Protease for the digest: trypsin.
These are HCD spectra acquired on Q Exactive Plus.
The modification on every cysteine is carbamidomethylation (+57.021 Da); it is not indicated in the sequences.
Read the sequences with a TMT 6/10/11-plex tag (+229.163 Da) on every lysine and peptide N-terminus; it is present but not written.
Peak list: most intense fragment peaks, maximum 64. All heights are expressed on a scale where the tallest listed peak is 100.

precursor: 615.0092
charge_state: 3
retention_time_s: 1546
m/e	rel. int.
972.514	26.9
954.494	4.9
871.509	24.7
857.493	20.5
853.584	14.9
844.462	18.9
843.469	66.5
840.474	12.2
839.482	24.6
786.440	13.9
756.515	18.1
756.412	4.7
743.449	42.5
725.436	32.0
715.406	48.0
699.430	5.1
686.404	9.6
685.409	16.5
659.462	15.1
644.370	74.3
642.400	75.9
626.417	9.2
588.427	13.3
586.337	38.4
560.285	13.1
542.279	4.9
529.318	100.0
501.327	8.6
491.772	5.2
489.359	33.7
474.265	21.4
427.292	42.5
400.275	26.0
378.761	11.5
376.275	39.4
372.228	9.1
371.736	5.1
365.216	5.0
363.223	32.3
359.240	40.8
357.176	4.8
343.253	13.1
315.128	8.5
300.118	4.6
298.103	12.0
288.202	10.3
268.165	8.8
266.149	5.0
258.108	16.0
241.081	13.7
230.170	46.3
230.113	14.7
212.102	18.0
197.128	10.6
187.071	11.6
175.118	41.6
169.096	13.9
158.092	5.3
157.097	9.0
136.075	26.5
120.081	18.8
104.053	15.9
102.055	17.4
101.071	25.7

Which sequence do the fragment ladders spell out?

Precursor m/z 615.0092, charge 3+, neutral mass 1842.006 Da.

The y-ion series, read from the C-terminus, with a start of 19.018 (water plus a proton):
y1 175.118: +156.100 = R
y2 288.202: +113.084 = L/I
y3 359.240: +71.038 = A
y4 474.265: +115.025 = D
y6 644.370: +170.105 = a gap consistent with A + V, or G + L/I
y7 715.406: +71.036 = A
y8 786.440: +71.034 = A
y9 843.469: +57.029 = G
y10 972.514: +129.045 = E
Whole peptide (MH+) minus the last y ion: 870.50 = a gap of unknown composition

Take a proton (1.007) as the start and read the b series from the N-terminus:
b2 400.275: +399.268 = a gap consistent with A + V, or G + L/I, after taking off the terminal +229.16
b3 529.318: +129.043 = E
b4 642.400: +113.082 = L/I
b5 743.449: +101.049 = T
b6 871.509: +128.060 = Q

These steps get as far as [399.268 Da]ELTQEGAA[170.105 Da]DALR, leaving the gaps open. Leu and Ile weigh the same, so both are written L.

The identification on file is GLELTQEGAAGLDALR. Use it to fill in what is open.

399.268: (tmt)-GL, 399.268 by calculation
170.105: GL, 170.106 by calculation
Total: 1842.005 Da calculated, 1842.006 Da from the precursor.

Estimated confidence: 99%
Assignments: 529.318 b3, 642.400 b4, 644.370 y6, 843.469 y9, 715.406 y7, 230.170 tag ion, 743.449 b5, 175.118 y1, 359.240 y3, 725.436 b5-H2O, 972.514 y10, 400.275 b2, 101.071 imm Q, 871.509 b6, 474.265 y4, 212.102 int(TQ-H2O), 102.055 imm E, 258.108 int(QE), 230.113 int(TQ), 786.440 y8, 187.071 int(EG), 288.202 y2, 501.327 a3, 315.128 int(QEG), 158.092 y1-NH3, 542.279 y11-NH3 2+, 954.494 y10-H2O, 357.176 int(AGLD)
Probably mixed in: IGADVATMPPAVIK, charge 3, m/z 614.37; its peaks: 376.275 y1, 489.359 y2, 586.337 b4, 588.427 y3, 659.462 y4, 685.409 b5, 756.515 y5, 857.493 b7